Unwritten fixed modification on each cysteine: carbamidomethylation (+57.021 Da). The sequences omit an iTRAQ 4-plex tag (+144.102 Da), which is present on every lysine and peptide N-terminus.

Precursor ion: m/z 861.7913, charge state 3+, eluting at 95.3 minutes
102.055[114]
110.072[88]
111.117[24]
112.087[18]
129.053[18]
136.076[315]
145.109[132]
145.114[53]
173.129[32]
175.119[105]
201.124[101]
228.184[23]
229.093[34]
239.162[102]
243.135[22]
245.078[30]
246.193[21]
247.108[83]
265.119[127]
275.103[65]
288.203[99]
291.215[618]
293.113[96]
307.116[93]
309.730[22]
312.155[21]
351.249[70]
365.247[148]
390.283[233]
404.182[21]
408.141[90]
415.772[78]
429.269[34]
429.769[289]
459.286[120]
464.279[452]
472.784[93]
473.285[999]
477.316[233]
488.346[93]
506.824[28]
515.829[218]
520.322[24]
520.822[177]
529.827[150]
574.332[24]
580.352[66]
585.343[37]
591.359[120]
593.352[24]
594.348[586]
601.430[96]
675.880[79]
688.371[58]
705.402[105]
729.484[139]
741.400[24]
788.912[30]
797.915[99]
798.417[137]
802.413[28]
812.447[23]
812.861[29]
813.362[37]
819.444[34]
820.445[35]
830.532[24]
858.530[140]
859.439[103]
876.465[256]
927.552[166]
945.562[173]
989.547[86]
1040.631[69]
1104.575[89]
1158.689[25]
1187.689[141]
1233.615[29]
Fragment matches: 291.215: y1 +K | 390.283: y2 +V | 477.316: y3 +S | 239.162: y3++ | 591.359: y4 +N | 705.402: y5 +N | 819.444: y6 +N | 876.465: y7 +G | 989.547: y8 +L | 1104.575: y9 +D | 1233.615: y10 +E | 488.346: b2 +AK | 601.430: b3 +L | 729.484: b4 +Q | 365.247: b4++ | 858.530: b5 +E | 429.769: b5++ | 945.562: b6 +S | 473.285: b6++ | 529.827: b7++ +I | 1187.689: b8 +E | 594.348: b8++ | 675.880: b9++ +Y | 797.915: b11++ +ED | 574.332: y4-NH3 | 688.371: y5-NH3 | 802.413: y6-NH3 | 859.439: y7-NH3 | 927.552: b6-H2O | 464.279: b6-H2O++ | 1040.631: b7-H2O | 520.822: b7-H2O++ | 585.343: b8-H2O++ | 788.912: b11-H2O++ | 830.532: a5 | 173.129: internal SI-CO | 201.124: internal SI | 229.093: internal NN | 243.135: internal IE | 245.078: internal ED | 265.119: internal EY-CO | 275.103: internal EY-H2O | 293.113: internal EY | 408.141: internal YED | 102.055: imm(E) | 136.076: imm(Y) | 145.109: intact tag | 798.417: b11++ M+1 | 820.445: y6 M+1
Shortlist:
* AKLQESIEYEDLGNNNSVK: 99%
Modified residues: only the fixed ones; Chemical formula: C103[13C]9H183N28[15N]3O38; Explained intensity: 83%; Bonds covered: 17 of 18; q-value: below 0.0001; Protein: General transcription factor IIH subunit 1 (Gtf2h1, Q9DBA9); Observed mass: 2582.352 Da

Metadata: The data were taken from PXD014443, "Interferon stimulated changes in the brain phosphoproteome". Sample species: Mus musculus. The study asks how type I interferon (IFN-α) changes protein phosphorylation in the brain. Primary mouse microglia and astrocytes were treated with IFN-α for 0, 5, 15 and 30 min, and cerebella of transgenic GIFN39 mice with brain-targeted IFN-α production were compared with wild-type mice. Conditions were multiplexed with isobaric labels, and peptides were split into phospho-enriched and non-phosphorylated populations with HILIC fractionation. Experimental condition: material: primary astrocytes; extract: singly phosphorylated peptides; fraction: 2. The protein sample was treated with trypsin for digestion. Source instrument: Q Exactive.